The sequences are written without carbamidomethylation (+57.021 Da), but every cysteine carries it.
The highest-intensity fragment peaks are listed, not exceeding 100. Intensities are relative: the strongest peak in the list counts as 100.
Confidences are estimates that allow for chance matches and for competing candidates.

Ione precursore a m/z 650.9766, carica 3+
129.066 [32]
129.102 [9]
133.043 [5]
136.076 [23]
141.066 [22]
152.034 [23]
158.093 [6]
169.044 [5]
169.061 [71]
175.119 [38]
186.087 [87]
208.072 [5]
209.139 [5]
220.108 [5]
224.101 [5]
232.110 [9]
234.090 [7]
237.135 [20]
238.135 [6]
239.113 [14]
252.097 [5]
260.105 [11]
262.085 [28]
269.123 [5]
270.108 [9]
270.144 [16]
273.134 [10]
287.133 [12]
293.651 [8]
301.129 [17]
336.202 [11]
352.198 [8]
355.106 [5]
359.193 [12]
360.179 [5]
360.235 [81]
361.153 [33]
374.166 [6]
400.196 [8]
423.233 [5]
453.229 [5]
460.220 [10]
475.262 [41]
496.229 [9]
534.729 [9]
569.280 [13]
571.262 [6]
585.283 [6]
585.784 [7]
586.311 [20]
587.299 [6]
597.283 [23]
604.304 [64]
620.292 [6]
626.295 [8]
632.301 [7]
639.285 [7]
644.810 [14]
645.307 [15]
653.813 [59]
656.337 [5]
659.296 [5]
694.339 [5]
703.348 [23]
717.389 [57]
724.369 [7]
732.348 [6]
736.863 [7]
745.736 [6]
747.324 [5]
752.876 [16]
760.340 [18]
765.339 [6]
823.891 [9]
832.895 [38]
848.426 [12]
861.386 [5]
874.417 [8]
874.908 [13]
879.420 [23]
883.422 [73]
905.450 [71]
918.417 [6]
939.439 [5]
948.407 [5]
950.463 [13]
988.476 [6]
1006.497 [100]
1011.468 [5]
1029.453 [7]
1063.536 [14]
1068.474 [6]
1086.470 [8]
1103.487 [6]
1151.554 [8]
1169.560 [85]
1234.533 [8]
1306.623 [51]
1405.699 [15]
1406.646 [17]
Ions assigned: y1-H2O 129.102, immonium C(cam) 133.043, immonium Y 136.076, a2 158.093, b2-NH3 169.061, b2 186.087, VH internal 237.135, y4++ 238.135, TC internal 262.085, b3-H2O 269.123, b3-NH3 270.108, HY-CO internal 273.134, b3 287.133, y5-H2O++ 293.651, HY internal 301.129, y6++ 359.193, y8++ 453.229, y4 475.262, y10++ 585.283, y10++ 13C 585.784, y5 604.304, y11-H2O++ 644.810, b6 645.307, y11++ 653.813, y12-H2O++ 694.339, y12++ 703.348, y6 717.389, y13++ 752.876, b7-NH3 765.339, y14-H2O++ 823.891, y14++ 832.895, y7 848.426, y15-H2O++ 874.417, y15-NH3++ 874.908, y15++ 883.422, y8 905.450, y9-H2O 988.476, y9 1006.497, b9-NH3 1029.453, b10-NH3 1086.470, b10 1103.487, y10-H2O 1151.554, y10 1169.560, b11 1234.533, y11 1306.623, y12 1405.699
Call: GQTCVVHYTGMLEDGK[Formyl]K - 60% / GQTCVVHYTGMLEDGKK[Formyl] - 20%

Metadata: Sample from Homo sapiens. Sample details: material: L-PRF conditioned medium; extract: conditioned medium, 3 kDa ultrafiltration. The digestion used trypsin. Spectra were acquired by HCD fragmentation; the instrument was LTQ Orbitrap Elite.